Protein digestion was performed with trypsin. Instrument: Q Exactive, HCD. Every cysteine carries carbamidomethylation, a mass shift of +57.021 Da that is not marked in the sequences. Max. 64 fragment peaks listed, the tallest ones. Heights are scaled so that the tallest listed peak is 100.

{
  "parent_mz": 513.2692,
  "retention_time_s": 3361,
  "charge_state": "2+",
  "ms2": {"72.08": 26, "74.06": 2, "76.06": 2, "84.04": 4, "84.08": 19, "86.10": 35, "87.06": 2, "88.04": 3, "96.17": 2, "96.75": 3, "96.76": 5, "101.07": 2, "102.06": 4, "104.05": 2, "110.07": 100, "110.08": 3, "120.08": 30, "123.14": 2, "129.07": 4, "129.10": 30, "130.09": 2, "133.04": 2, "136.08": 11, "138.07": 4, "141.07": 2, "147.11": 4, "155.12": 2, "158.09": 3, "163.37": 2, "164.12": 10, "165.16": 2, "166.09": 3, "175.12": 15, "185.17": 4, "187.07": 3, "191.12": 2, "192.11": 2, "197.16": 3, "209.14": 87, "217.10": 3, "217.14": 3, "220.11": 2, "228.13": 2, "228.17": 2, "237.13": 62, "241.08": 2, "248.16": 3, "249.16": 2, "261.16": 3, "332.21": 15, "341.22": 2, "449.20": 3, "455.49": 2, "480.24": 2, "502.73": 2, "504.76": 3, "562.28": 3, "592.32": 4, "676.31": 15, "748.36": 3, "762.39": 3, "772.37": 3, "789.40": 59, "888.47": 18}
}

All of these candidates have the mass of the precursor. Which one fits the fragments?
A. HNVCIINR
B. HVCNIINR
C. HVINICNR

Candidate C.

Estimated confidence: 0.99
Identified fragments: 110.07 is H immonium, 209.14 is a2, 237.13 is b2, 789.40 is y6, 86.10 is L/I immonium, 72.08 is V immonium, 888.47 is y7, 676.31 is y5, 175.12 is y1, 332.21 is b3-H2O, 562.28 is y4, 772.37 is y6-NH3, 504.76 is parent-NH3++, 449.20 is y3, 158.09 is y1-NH3, 341.22 is internal INI, 228.13 is internal IN, 133.04 is C(cam) immonium, 87.06 is N immonium